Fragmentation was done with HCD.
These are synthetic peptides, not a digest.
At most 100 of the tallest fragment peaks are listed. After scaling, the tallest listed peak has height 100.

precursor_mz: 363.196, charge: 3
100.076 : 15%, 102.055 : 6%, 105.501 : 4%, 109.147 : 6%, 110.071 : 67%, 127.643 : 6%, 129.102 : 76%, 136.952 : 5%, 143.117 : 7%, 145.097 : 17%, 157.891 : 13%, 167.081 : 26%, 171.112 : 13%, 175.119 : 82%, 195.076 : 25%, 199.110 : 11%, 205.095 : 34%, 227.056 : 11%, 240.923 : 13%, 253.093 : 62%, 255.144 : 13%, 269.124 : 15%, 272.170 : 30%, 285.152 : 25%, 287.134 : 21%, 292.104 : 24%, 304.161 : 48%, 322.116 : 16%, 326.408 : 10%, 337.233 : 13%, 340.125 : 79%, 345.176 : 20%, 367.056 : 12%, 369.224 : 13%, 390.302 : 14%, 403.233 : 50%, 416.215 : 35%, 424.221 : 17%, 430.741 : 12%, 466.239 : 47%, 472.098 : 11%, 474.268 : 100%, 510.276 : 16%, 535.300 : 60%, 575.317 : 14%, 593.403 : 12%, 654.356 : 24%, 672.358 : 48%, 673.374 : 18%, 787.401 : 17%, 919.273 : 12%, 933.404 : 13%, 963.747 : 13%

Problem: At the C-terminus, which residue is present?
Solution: R = arginine.

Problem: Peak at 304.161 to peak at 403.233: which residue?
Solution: The residue mass of valine (V) is 99.068, which matches the gap of 99.072.

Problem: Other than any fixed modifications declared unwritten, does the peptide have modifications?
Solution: No, none to report.

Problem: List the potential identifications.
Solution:
1. ATKDPTAVER (prob. 99%)

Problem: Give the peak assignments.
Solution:
* 474.268 = y4
* 175.119 = y1
* 403.233 = y3
* 304.161 = y2
* 672.358 = y6
* 416.215 = b4
* 654.356 = y6-H2O
* 287.134 = y2-NH3
* 345.176 = internal TKD
* 145.097 = a2
* 787.401 = y7
* 575.317 = y5
* 102.055 = immonium E

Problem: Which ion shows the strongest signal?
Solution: Peak m/z 474.268 -> y4: the last 4 residues (AVER), charge 1+.

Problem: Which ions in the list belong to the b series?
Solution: b4.

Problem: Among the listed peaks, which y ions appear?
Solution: y1, y2, y3, y4, y5, y6 and y7.

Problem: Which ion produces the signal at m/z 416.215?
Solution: The signal at m/z 416.215 is annotated b4: the first 4 residues (ATKD), charge 1+.